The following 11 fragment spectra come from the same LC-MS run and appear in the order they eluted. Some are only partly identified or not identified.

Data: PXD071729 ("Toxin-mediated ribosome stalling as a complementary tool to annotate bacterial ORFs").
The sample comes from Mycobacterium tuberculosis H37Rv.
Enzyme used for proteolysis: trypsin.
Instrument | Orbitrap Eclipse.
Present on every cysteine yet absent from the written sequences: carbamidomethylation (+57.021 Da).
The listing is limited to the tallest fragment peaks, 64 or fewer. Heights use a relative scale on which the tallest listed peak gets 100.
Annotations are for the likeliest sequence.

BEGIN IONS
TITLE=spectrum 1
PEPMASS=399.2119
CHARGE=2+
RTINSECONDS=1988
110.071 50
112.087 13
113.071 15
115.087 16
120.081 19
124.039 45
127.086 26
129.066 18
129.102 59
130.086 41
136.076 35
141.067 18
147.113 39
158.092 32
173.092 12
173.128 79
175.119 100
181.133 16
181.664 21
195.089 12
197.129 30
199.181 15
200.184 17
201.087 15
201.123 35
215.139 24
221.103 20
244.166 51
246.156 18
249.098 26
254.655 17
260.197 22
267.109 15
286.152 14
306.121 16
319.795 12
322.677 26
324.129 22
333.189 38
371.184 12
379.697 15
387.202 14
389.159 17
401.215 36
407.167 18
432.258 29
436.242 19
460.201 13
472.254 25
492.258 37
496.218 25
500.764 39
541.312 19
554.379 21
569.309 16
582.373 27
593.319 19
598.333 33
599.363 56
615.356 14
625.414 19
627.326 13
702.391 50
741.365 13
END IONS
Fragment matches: -
Proposed peptide: unknown

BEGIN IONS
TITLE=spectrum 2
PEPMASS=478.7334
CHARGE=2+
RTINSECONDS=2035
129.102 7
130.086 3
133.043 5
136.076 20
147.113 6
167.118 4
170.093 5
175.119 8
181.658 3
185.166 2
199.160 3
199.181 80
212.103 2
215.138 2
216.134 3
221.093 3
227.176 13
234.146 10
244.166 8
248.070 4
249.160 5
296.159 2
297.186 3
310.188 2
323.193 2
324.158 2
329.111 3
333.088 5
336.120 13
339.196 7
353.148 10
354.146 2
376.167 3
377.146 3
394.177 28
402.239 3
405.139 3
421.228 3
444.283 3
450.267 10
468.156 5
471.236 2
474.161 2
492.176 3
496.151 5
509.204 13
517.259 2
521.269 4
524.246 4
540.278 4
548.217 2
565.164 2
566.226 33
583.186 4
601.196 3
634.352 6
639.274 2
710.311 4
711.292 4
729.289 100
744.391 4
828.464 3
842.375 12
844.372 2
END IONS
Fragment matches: -
Proposed peptide: no confident match
Some peaks fit a peptide that may have been co-isolated: IIYGDCSK/2 at m/z 478.23, with 147.113 y1; 227.176 b2; 234.146 y2; 394.177 y3; 509.204 y4; 566.226 y5; 729.289 y6; 842.375 y7

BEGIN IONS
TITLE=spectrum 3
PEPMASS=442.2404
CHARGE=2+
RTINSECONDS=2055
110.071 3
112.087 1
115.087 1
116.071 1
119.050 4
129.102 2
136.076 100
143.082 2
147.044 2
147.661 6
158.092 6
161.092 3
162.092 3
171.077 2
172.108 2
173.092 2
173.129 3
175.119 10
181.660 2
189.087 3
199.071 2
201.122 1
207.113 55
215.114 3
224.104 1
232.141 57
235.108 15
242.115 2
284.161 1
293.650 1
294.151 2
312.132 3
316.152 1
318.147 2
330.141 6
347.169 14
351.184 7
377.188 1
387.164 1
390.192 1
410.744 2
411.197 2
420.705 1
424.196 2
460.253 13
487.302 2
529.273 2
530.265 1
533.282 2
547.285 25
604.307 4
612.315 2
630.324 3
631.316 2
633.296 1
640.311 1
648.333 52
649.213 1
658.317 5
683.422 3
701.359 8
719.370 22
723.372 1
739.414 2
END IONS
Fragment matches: -
Proposed peptide: unknown
Some peaks fit a peptide that may have been co-isolated: YATSIDGR/2 at m/z 441.72, with 175.119 y1; 232.141 y2; 235.108 b2; 347.169 y3; 460.253 y4; 547.285 y5; 648.333 y6; 719.370 y7

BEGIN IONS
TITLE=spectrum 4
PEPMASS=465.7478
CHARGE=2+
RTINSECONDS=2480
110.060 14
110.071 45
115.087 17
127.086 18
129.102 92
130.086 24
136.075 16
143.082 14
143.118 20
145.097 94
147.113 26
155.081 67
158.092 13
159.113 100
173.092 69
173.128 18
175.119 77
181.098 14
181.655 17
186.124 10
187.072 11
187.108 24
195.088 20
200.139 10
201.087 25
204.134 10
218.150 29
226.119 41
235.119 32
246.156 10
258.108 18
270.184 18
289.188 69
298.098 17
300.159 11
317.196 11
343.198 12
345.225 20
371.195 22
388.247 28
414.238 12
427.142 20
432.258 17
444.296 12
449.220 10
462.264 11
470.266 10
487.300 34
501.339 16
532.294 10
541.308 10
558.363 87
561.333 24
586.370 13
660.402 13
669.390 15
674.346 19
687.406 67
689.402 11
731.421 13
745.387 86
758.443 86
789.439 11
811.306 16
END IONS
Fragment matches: -
Proposed peptide: not identified
Some peaks fit a peptide that may have been co-isolated: ATAEGLVAAK/2 at m/z 465.77, with 147.113 y1; 173.092 b2; 218.150 y2; 289.188 y3; 501.339 y5; 558.363 y6; 687.406 y7; 758.443 y8

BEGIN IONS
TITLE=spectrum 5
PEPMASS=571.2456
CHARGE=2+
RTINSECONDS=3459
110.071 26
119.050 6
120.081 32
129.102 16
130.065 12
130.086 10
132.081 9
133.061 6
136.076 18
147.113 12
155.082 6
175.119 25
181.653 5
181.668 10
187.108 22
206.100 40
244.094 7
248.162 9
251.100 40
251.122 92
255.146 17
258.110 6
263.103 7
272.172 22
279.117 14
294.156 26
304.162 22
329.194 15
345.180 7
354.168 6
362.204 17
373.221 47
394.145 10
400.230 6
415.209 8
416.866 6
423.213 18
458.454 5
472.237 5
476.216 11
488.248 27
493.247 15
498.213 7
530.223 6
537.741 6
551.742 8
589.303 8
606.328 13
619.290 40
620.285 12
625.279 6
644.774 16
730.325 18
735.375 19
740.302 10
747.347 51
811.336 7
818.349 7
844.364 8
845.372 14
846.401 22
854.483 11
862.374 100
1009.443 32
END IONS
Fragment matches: -
Proposed peptide: no reliable match
Some peaks fit a peptide that may have been co-isolated: MFDQMDTPR/2 at m/z 570.74, with 175.119 y1; 272.172 y2; 279.117 b2; 373.221 y3; 394.145 b3; 488.248 y4; 619.290 y5; 747.347 y6; 862.374 y7; 1009.443 y8

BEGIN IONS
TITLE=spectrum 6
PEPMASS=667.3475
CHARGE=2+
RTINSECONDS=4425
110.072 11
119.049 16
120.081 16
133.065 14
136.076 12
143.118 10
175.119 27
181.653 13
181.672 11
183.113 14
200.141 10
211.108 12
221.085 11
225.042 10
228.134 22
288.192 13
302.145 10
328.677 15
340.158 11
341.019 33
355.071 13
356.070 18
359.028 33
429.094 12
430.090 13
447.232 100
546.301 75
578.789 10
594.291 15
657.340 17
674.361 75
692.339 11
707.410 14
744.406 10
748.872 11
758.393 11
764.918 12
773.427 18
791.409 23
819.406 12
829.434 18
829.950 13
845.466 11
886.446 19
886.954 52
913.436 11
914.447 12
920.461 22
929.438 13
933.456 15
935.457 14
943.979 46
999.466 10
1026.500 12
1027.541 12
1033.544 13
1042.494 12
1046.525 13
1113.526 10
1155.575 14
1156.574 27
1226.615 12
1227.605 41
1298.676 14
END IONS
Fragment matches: -
Proposed peptide: no confident match

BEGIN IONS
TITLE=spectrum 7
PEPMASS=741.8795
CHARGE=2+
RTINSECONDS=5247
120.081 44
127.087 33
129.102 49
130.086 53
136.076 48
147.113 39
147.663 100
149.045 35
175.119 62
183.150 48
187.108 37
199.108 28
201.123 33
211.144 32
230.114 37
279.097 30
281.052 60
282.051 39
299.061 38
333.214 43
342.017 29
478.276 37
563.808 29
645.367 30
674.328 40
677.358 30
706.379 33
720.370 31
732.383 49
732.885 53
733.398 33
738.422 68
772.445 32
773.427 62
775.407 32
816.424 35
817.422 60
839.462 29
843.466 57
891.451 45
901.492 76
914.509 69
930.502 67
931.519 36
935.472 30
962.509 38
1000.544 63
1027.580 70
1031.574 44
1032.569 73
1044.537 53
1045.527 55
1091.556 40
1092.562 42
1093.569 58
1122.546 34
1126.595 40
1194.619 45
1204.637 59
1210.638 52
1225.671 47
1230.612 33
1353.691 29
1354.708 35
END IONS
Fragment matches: -
Proposed peptide: no confident match

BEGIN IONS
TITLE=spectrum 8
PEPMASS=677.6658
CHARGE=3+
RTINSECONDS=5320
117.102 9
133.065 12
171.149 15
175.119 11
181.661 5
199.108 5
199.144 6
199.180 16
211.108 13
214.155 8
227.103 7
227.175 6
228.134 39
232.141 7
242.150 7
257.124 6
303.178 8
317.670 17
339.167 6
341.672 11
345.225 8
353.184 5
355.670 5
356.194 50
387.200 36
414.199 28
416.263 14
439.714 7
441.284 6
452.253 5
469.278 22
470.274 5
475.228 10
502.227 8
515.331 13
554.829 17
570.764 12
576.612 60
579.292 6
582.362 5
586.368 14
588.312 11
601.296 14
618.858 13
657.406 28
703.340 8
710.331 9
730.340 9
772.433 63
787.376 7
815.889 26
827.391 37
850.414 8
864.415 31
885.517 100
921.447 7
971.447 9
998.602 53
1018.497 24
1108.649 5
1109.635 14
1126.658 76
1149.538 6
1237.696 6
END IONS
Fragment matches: -
Proposed peptide: no reliable match
Some peaks fit a peptide that may have been co-isolated: VQQIIDAAVALGR/2 at m/z 677.40, with 175.119 y1; 228.134 b2; 232.141 y2; 345.225 y3; 356.194 b3; 416.263 y4; 469.278 b4; 515.331 y5; 582.362 b5; 586.368 y6; 657.406 y7; 772.433 y8; 885.517 y9; 998.602 y10; 1126.658 y11

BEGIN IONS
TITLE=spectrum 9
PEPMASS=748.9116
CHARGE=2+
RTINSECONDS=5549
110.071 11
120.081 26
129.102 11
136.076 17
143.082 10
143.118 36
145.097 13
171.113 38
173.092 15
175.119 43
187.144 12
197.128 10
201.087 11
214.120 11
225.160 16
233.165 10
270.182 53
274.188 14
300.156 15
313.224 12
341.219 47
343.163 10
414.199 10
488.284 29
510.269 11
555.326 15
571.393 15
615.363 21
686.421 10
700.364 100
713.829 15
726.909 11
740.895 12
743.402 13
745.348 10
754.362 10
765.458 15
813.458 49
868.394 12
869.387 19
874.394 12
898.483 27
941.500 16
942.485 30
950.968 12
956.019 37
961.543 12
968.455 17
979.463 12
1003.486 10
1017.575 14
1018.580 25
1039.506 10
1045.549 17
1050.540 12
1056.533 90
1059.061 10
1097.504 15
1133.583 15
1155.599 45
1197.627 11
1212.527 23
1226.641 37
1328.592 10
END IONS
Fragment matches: -
Proposed peptide: no confident match
Some peaks fit a peptide that may have been co-isolated: GIVAVNELPDLAER/2 at m/z 748.41, with 171.113 b2; 175.119 y1; 270.182 b3; 341.219 b4; 488.284 y4; 700.364 y6; 942.485 y8; 1056.533 y9; 1155.599 y10; 1226.641 y11

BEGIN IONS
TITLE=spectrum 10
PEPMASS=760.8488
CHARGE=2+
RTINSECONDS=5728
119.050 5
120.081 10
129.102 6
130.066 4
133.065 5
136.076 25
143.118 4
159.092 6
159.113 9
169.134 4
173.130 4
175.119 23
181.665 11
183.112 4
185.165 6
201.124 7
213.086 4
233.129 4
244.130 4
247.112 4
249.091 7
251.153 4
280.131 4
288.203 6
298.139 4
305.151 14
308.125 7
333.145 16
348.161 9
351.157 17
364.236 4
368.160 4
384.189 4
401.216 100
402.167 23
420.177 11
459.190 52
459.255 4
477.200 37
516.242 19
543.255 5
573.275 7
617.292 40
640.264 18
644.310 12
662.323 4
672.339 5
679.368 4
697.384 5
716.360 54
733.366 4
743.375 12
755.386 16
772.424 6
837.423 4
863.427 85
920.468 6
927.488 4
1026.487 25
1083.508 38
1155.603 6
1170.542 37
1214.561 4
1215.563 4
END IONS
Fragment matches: -
Proposed peptide: unidentified

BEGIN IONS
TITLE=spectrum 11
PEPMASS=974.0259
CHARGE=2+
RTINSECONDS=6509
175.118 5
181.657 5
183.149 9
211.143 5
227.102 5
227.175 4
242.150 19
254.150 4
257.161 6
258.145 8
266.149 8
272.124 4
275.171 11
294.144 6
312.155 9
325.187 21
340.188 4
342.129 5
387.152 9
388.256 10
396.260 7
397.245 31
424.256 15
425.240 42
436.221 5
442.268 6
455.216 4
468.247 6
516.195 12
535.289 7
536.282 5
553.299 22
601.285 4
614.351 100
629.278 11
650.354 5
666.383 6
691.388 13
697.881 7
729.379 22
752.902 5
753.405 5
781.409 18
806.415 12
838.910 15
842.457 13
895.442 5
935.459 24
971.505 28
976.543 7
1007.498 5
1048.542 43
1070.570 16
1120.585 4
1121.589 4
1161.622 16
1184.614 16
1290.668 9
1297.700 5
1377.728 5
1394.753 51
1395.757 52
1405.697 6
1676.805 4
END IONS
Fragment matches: -
Proposed peptide: unassigned
Some peaks fit a peptide that may have been co-isolated: ASLPSSDEIIEDFNAIAR/2 at m/z 974.49, with 175.118 y1; 691.388 y6; 806.415 y7; 935.459 y8; 1048.542 y9; 1161.622 y10; 1290.668 y11; 1405.697 y12; 1676.805 y15